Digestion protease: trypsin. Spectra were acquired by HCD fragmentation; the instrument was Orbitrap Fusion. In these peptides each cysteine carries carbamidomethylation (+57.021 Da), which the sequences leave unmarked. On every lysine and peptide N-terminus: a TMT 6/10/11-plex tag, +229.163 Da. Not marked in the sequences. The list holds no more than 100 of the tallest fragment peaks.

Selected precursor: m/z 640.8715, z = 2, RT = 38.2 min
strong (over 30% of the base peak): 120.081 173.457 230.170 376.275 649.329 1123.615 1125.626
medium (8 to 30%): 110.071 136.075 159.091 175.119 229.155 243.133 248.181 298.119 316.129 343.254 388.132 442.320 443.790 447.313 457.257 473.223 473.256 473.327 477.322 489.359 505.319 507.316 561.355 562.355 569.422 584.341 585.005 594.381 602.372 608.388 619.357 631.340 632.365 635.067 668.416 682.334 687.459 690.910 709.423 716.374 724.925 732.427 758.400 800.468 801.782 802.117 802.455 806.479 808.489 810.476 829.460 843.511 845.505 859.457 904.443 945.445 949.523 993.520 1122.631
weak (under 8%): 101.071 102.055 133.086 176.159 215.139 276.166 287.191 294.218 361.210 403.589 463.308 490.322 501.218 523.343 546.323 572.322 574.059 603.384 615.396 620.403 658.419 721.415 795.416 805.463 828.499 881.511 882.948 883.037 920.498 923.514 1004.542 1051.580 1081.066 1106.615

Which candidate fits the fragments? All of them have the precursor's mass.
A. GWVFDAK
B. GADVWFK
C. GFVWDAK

B

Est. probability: 0.90
Peak annotations:
376.28 y1 +K
523.34 y2 +F
709.42 y3 +W
808.49 y4 +V
923.51 y5 +D
287.19 b1 +G
473.26 b3 +AD
572.32 b4 +V
758.40 b5 +W
632.37 parent-NH3++
120.08 immonium F
159.09 immonium W
230.17 intact tag